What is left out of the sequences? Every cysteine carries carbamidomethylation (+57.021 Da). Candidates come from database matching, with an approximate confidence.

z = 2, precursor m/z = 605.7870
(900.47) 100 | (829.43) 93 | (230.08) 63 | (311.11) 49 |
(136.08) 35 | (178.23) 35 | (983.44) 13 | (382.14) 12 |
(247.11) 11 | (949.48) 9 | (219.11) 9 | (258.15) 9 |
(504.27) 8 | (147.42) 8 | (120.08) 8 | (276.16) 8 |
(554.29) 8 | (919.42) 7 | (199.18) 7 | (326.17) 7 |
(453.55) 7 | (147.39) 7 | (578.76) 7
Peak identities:
136.08	immonium Y
247.11	b2-CH4SO
258.15	y2-H2O
276.16	y2
311.11	b2
326.17	internal PEV
382.14	b3
504.27	y4
829.43	y7
900.47	y8
Suggested sequence: YM(+15.99)APEVLDEK (confidence 90%)
PTMs: oxidation on M2 | Calculated monoisotopic mass: 1209.5587 Da | Bonds covered: 4 of 9 | Residues whose order the peaks leave open: Y1-M2, P4-V6, L7-D8, E9-K10

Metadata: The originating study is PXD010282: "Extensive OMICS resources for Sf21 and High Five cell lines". Species listed for the study: Spodoptera frugiperda and Trichoplusia ni. Digestion protease: trypsin. These are deconvoluted peaks, so an ion of higher charge, the precursor included, can appear at its 1+ m/z.